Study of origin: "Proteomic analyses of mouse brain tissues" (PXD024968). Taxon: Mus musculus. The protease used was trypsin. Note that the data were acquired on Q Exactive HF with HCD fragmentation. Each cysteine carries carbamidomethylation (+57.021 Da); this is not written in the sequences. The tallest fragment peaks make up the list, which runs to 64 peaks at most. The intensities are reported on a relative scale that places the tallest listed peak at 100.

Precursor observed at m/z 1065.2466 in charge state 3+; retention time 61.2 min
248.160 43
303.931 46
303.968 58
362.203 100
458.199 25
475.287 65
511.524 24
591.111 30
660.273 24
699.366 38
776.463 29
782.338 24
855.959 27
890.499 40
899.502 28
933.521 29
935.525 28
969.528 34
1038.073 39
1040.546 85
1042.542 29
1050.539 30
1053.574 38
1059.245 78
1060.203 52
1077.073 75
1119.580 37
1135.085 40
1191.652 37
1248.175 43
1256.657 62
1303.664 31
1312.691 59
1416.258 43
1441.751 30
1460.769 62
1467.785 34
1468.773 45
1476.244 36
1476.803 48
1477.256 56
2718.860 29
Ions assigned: 362.203 is y(3) | 1040.546 is b(9) | 1059.245 is precursor-18^3 | 475.287 is y(4) | 1256.657 is y(11) | 1312.691 is y(23)^2 | 248.160 is y(2) | 1248.175 is y(22)^2 | 890.499 is y(8) | 1135.085 is y(20)^2 | 1038.073 is b(18)^2 | 699.366 is b(6) | 1191.652 is y(21)^2 | 1119.580 is y(10) | 1467.785 is y(26)-18^2 | 969.528 is b(17)^2 | 1303.664 is b(23)^2 | 776.463 is y(7) | 855.959 is y(15)^2
Sequence: KIAEQELLDASERVQ[Deamidated]LLHTQNTSLINTK
How sure: 75%
Measured neutral mass: 3192.718 Da